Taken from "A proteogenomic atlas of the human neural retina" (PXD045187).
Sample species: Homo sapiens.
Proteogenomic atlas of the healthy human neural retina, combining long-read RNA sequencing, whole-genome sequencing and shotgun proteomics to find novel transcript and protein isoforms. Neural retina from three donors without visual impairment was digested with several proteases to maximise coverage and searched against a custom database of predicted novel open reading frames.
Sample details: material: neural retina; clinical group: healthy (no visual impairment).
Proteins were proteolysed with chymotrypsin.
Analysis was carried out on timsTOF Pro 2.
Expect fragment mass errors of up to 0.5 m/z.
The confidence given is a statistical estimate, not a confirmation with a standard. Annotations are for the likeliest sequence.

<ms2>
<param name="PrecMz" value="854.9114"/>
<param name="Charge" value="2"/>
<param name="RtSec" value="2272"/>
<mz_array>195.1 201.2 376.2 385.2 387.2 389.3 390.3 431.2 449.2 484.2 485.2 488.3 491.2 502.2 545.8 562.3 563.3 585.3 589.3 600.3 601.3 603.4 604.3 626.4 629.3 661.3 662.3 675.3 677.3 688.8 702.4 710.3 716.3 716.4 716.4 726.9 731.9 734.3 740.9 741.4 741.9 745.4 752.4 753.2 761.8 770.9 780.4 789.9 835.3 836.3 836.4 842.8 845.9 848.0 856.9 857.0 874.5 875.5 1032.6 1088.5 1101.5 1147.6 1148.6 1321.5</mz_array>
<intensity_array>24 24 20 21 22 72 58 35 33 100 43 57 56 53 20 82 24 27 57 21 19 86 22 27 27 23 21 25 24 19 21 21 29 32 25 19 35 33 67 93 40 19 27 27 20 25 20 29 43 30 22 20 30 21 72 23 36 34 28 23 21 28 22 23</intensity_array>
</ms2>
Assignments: y3 +KEL (389.3), y4 +V (488.3), y5 +D (603.4), y6 +I (716.4), y8 +GT (874.5), y10 +GT (1032.6), y11 +D (1147.6), y14^2 +FDA (740.9), b3 +DLF (376.2), b4 +D (491.2), b5 +A (562.3), b6 +D (677.3), b7 +G (734.3), b8 +T (835.3), y5-18 (585.3), b11-18 (1088.5), a2 (201.2), p-18^2 (845.9), b5+i (563.3), y5+i (604.3), b8+i (836.3), y11+i (1148.6)
Peptide: DLFDADGTGTIDVKEL - 99%
PTMs: none
Theoretical neutral mass: 1707.8203 Da
From protein: Centrin-2 (CETN2, P41208)
Protein's organism: Homo sapiens
Precursor neutral mass: 1707.808 Da
Residues whose order the peaks leave open: D1-L2, G9-T10, K14-L16